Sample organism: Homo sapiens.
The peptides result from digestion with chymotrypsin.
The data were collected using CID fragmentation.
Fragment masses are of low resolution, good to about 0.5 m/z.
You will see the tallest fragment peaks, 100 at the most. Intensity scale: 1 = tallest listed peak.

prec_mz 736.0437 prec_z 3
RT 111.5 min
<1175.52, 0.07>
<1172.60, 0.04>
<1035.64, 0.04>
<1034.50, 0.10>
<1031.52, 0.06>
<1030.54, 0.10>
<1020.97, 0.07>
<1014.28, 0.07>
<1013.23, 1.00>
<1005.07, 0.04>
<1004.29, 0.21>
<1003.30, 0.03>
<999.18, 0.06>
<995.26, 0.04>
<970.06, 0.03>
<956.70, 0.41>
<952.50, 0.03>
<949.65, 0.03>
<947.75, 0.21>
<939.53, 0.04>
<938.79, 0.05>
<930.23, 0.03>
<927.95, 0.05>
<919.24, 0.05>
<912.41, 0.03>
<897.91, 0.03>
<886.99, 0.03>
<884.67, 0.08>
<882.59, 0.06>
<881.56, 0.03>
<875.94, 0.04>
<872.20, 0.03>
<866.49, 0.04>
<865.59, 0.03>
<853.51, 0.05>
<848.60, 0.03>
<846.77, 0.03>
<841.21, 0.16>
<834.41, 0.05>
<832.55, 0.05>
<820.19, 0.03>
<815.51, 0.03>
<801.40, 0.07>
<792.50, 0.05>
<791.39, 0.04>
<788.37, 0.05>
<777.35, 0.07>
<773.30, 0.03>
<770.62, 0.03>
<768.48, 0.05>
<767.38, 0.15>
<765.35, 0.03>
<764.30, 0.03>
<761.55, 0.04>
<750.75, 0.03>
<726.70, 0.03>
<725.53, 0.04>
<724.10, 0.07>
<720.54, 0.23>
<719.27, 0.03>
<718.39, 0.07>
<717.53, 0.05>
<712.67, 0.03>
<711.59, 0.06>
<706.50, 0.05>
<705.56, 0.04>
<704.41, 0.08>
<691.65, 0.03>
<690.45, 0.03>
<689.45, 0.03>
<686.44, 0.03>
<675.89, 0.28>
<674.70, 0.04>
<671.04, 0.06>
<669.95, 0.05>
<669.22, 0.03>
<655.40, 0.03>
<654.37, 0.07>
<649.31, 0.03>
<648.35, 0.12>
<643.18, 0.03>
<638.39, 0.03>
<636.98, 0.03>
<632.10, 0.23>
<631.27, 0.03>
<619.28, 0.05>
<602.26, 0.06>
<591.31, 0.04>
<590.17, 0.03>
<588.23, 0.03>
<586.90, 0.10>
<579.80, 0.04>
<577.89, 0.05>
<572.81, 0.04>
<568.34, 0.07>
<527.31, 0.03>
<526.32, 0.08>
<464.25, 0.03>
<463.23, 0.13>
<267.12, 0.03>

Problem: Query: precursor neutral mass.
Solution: 2205.109 Da [(m/z − 1.00728) × 3].

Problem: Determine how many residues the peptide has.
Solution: Number of residues: 22.

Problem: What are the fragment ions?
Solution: 654.37 is y_6 | 767.38 is y_7 +L | 866.49 is y_8 +V | 1034.50 is y_10 +PA | 631.27 is b_7 | 463.23 is b_10 2+ +GVH | 1172.60 is b_12 +TF | 586.90 is b_12 2+ | 720.54 is b_15 2+ +PAV | 841.21 is b_17 2+ +LQ | 956.70 is b_20 2+ +SSG | 1013.23 is b_21 2+ +L | 947.75 is b_20-H2O 2+ | 1004.29 is b_21-H2O 2+ | 655.40 is y_6 13C | 768.48 is y_7 13C | 1035.64 is y_10 13C

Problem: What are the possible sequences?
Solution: NSGALTSGVHTFPAVLQSSGLY, 99%